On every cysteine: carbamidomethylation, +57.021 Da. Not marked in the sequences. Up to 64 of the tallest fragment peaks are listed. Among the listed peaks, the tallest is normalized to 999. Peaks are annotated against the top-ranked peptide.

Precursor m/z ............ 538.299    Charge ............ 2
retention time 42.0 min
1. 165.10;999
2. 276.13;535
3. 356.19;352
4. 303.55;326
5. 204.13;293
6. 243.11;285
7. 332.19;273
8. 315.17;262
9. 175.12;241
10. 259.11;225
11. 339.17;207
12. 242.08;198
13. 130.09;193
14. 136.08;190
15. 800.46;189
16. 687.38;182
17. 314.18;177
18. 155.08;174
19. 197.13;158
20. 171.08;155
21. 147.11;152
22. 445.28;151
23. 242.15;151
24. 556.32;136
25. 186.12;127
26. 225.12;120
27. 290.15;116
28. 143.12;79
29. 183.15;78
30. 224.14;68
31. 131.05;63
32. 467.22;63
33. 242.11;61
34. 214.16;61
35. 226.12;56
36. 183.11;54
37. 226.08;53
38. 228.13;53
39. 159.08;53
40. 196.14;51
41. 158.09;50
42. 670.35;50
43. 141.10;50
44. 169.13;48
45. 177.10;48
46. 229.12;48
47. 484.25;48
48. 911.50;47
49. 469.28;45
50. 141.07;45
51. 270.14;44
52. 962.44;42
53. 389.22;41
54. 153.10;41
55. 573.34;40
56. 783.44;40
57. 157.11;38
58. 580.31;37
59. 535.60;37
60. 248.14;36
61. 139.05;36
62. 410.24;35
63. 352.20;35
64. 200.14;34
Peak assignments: y1 +K 147.11, y2 +G 204.13, y3 +Q 332.19, y4 +L 445.28, y5 +Q 573.34, y6 +N 687.38, y7 +L 800.46, b2 +FQ 276.13, b3 +L 389.22, y1-NH3 130.09, y2-H2O 186.12, y3-H2O 314.18, y3-NH3 315.17, y6-NH3 670.35, y7-NH3 783.44, y8-NH3 911.50, b2-NH3 259.11, a2 248.14, QLN internal 356.19, LNQL internal 469.28, QLNQ internal 484.25
Match: FQLNQLQGK, probability 0.99
Molecular formula: C48H78N14O14; Calculated monoisotopic mass: 1074.5822 Da; Intensity explained: 41%; Backbone bonds with an ion: 7 of 8; Measured neutral mass: 1074.583 Da

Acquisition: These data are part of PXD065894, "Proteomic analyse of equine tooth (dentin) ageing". The sample was taken from Equus caballus. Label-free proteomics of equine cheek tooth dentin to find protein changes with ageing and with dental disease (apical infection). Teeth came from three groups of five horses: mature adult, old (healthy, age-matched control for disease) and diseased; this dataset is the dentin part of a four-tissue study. Sample details: material: dentin. enzyme=trypsin. These spectra were measured on Q Exactive HF.